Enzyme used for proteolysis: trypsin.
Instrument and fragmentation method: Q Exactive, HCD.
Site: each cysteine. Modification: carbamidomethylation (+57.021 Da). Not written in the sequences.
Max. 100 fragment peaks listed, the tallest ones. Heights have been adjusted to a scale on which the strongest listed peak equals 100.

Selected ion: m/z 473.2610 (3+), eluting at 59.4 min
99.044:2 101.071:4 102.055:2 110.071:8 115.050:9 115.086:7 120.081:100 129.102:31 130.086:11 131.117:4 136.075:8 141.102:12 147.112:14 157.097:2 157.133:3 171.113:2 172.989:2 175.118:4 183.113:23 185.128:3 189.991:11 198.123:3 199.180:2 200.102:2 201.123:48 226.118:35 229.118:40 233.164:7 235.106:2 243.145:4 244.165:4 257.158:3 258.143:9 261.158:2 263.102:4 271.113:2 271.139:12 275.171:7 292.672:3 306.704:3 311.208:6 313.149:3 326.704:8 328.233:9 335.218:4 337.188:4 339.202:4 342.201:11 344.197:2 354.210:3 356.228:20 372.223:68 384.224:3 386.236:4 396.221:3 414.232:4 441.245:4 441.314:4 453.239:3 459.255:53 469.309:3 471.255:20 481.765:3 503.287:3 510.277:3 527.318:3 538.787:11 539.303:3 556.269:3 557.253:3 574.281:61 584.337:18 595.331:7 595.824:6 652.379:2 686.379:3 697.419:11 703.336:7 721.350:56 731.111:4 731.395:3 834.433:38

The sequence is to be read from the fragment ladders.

Precursor: m/z 473.2610; charge: 3+; neutral mass: 1416.761 Da.

y-ion ladder, read starting at the C-terminus, from H2O plus a proton (19.018):
y1 147.112: +128.094 = K
y2 275.171: +128.059 = Q
y3 372.223: +97.052 = P
y4 459.255: +87.032 = S
y5 574.281: +115.026 = D
y6 721.350: +147.069 = F
y7 834.433: +113.083 = L/I
How far from the last y ion to MH+? 583.34 = unidentified residues

b ladder as read from the N-terminus, with a proton (1.007) as the base:
b2 229.118: +228.111 = a gap that may be D + L/I, or E + V, or M + P (this step gives no order)
b3 342.201: +113.083 = L/I
b ion 584.337: +242.136 = a gap that may be E + L/I, or K + N (this step gives no order)
b ion 697.419: +113.082 = L/I

Reading, N- to C-terminus: {228.111}L{242.136}LFDSPQK (unresolved stretches are given as masses). Leu and Ile weigh the same, so both are written L.

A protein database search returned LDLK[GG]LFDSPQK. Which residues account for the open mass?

- LD: calculated 228.111, observed 228.111
- K[GG]: calculated 242.138, observed 242.136
The whole peptide comes to 1416.761 Da, against 1416.761 measured.

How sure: 99%
Ions assigned: 147.112 = y1 | 275.171 = y2 | 372.223 = y3 | 459.255 = y4 | 574.281 = y5 | 721.350 = y6 | 834.433 = y7 | 538.787 = y8^2 | 595.331 = y9^2 | 229.118 = b2 | 342.201 = b3 | 584.337 = b4 | 292.672 = b4^2 | 697.419 = b5 | 129.102 = y1-H2O | 130.086 = y1-NH3 | 257.158 = y2-H2O | 258.143 = y2-NH3 | 354.210 = y3-H2O | 441.245 = y4-H2O | 556.269 = y5-H2O | 557.253 = y5-NH3 | 703.336 = y6-H2O | 414.232 = b6-NH3^2 | 471.255 = b7-H2O^2 | 201.123 = a2 | 198.123 = internal PQ-CO | 226.118 = internal PQ | 233.164 = internal LF-CO | 235.106 = internal FD-CO | 261.158 = internal LF | 263.102 = internal FD | 313.149 = internal SPQ | 328.233 = internal LK[GG]-CO | 356.228 = internal LK[GG] | 469.309 = internal LK[GG]L | 101.071 = imm Q | 120.081 = imm F